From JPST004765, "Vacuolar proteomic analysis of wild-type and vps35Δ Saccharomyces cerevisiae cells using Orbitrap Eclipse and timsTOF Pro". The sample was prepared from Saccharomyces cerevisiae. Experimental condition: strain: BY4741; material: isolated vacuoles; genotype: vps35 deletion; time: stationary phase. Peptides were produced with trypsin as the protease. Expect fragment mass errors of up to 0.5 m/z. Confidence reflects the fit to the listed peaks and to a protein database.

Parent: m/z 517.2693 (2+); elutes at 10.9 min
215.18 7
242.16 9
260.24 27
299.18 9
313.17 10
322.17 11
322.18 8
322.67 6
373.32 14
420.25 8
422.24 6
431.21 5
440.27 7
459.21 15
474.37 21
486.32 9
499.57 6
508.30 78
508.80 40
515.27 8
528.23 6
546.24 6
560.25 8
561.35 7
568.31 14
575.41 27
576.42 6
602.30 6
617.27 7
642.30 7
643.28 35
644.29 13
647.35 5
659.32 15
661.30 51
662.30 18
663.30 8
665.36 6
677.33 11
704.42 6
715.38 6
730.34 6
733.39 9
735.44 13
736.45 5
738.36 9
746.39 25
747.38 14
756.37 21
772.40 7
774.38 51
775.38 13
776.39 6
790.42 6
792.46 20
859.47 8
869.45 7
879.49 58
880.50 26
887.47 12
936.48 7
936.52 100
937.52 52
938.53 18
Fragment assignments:
242.16 → b3+
260.24 → y2+
299.18 → b4+
373.32 → y3+
440.27 → y8++
459.21 → b5+
474.37 → y4+
508.30 → p-H2O++
560.25 → b6+
575.41 → y5+
576.42 → y5+ 13C
643.28 → b7-H2O+
644.29 → b7-H2O+ 13C
661.30 → b7+
662.30 → b7+ 13C
735.44 → y6+
736.45 → y6+ 13C
746.39 → a8+
756.37 → b8-H2O+
774.38 → b8+
775.38 → b8+ 13C
792.46 → y7+
859.47 → a9+
869.45 → b9-H2O+
879.49 → y8+
880.50 → y8+ 13C
887.47 → b9+
936.52 → y9+
937.52 → y9+ 13C
Likeliest peptide: PGSGC(+57.02)TTLLK
Estimated probability: 99%
Monoisotopic mass: 1032.5274 Da
Error: -3.2 ppm
Intensity explained: 70%
Backbone bonds with an ion: 9 of 9
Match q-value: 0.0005
Neutral mass: 1032.524 Da
Order not shown by the fragments: none